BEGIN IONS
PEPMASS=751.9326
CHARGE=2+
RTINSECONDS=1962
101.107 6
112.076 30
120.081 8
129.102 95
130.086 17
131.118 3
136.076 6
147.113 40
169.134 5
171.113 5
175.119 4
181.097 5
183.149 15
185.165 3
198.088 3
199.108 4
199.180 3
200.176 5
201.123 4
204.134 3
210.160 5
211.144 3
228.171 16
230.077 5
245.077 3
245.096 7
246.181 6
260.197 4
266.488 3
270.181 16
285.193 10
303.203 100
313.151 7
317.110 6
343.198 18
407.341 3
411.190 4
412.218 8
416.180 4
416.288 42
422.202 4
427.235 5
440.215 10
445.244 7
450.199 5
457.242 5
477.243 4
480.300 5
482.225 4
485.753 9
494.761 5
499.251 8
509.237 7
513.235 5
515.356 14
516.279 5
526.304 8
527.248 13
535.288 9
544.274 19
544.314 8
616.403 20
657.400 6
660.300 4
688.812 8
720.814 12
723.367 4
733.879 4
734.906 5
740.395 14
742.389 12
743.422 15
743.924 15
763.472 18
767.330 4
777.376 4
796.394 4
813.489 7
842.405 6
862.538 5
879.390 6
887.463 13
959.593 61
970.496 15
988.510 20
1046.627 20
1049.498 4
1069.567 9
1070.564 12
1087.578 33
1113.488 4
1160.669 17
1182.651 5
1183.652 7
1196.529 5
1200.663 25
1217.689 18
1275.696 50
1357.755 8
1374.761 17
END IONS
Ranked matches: {"KVDNSPVFTVIK(+27.99)K": "90%"}
Mods: formylation on K12
Formula: C69H115N17O20
Precursor error: +0.1 ppm
Share of listed intensity explained: 74%
Stretches of unproven order: none
Matched peaks: 147.113 y1, 303.203 y2, 416.288 y3, 515.356 y4, 616.403 y5, 763.472 y6, 862.538 y7, 959.593 y8, 480.300 y8 2+, 1046.627 y9, 1160.669 y10, 1275.696 y11, 1374.761 y12, 228.171 b2, 343.198 b3, 457.242 b4, 544.274 b5, 740.395 b7, 887.463 b8, 988.510 b9, 494.761 b9 2+, 1087.578 b10, 1200.663 b11, 129.102 y1-H2O, 130.086 y1-NH3, 285.193 y2-H2O, 210.160 b2-H2O, 211.144 b2-NH3, 440.215 b4-NH3, 527.248 b5-NH3, 723.367 b7-NH3, 970.496 b9-H2O, 485.753 b9-H2O 2+, 1069.567 b10-H2O, 535.288 b10-H2O 2+, 1182.651 b11-H2O, 101.107 a1, 200.176 a2, 516.279 a5, 743.422 parent-NH3 2+, 201.123 internal TV, 230.077 internal DN, 270.181 internal IK(+27.99), 317.110 internal DNS, 416.180 internal VDNS, 445.244 internal PVFT, 544.314 internal PVFTV, 657.400 internal PVFTVI, 120.081 F immonium, 743.924 parent-NH3 2+ iso1, 1183.652 b11-H2O iso1

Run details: Species sampled: Prevotella intermedia ATCC 25611 = DSM 20706. The sample: strain: ATCC 25611. The sample was digested using trypsin. The data come from Orbitrap Fusion Lumos.